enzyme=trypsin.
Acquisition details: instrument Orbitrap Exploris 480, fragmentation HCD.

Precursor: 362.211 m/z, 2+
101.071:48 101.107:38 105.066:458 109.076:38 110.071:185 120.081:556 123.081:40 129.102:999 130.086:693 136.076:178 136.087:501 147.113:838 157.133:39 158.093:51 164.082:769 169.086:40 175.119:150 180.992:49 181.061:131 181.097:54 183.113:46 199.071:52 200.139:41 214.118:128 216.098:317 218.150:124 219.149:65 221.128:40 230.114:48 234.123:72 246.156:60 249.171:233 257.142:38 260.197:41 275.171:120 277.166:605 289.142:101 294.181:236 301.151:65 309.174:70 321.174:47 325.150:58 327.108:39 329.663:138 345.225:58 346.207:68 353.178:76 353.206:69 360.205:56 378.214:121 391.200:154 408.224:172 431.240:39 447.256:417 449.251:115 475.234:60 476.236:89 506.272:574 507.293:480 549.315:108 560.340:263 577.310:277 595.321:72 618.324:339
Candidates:
- [+26.0157]-HITAGAK, probability 85%
PTMs: an acetaldehyde adduct on the N-terminus
Calculated monoisotopic mass: 722.4075 Da
Intensity explained: 60%
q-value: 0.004
Residues whose order the peaks leave open: none
Fragment annotation:
imm. K	101.107
imm. H	110.071
y1-H2O	129.102
y1-NH3	130.086
a1	136.087
y1	147.113
b1	164.082
y2-H2O	200.139
y2	218.150
internal TAG	230.114
a2	249.171
y3	275.171
b2	277.166
internal TAGA	301.151
y4	346.207
precursor-H2O++	353.206
b3-H2O	360.205
b3	378.214
b4-H2O	431.240
y5	447.256
b4	449.251
b5	506.272
a6	549.315
y6	560.340
b6	577.310